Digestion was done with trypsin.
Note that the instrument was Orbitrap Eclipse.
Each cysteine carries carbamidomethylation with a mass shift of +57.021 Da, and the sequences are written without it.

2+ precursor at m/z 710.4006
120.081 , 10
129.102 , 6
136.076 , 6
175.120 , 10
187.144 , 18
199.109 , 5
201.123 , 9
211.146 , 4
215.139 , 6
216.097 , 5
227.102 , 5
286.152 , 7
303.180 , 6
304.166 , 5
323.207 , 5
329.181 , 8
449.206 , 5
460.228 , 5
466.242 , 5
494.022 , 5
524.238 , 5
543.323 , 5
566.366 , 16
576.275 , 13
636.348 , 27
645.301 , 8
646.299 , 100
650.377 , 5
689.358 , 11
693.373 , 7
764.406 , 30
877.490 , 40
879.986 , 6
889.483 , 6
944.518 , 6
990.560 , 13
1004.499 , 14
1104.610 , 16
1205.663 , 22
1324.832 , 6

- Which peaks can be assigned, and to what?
  175.120 -> y1; 303.180 -> y3; 466.242 -> y4; 636.348 -> y6; 764.406 -> y7; 877.490 -> y8; 1104.610 -> y10; 1205.663 -> y11; 215.139 -> b2; 286.152 -> y3-NH3; 187.144 -> a2; 216.097 -> internal TN; 329.181 -> internal LTN; 136.076 -> immonium Y

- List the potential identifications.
  1. TLTNLLQGLYGAR - almost certain

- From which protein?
  CDP-diacylglycerol--inositol 3-phosphatidyltransferase (TGME49_207710, A0A125YUF8), residues 233 to 245.